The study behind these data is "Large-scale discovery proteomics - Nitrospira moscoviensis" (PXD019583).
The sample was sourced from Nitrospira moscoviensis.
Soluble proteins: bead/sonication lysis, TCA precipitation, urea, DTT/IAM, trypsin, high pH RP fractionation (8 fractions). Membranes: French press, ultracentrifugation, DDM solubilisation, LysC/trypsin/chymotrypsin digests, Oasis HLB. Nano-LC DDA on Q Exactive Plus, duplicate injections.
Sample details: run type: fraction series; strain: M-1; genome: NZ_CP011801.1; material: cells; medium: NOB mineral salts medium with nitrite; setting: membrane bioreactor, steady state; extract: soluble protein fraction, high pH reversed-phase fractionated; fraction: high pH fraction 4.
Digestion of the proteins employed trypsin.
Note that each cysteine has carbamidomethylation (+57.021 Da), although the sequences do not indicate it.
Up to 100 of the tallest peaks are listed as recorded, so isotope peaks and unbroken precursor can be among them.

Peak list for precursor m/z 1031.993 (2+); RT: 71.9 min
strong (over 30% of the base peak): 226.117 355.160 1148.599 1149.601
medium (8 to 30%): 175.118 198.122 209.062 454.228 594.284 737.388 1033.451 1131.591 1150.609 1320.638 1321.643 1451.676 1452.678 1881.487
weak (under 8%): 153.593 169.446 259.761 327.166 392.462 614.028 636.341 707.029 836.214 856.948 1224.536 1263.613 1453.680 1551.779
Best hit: GTPQEVMGDPNSLTGQYLR, probability 90%
Modifications: none
Calculated mass: 2061.9790 Da
Bond coverage: 7 of 18
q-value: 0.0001
From protein: UvrABC system protein A (uvrA, A0A0K2G7P1)
Location: 472-490
Measured neutral mass: 2061.971 Da
Residues whose order the peaks leave open: G1-V6, P10-L13, G15-L18
Peak labels: 175.118 is y1, 198.122 is PQ-CO internal, 226.117 is PQ internal, 327.166 is TPQ internal, 355.160 is PQE internal, 454.228 is PQEV internal, 594.284 is b6-H2O, 636.341 is y5, 737.388 is y6, 1148.599 is y10, 1149.601 is y10+i, 1150.609 is y10+2i, 1263.613 is y11, 1320.638 is y12, 1321.643 is y12+i, 1451.676 is y13, 1452.678 is y13+i, 1453.680 is y13+2i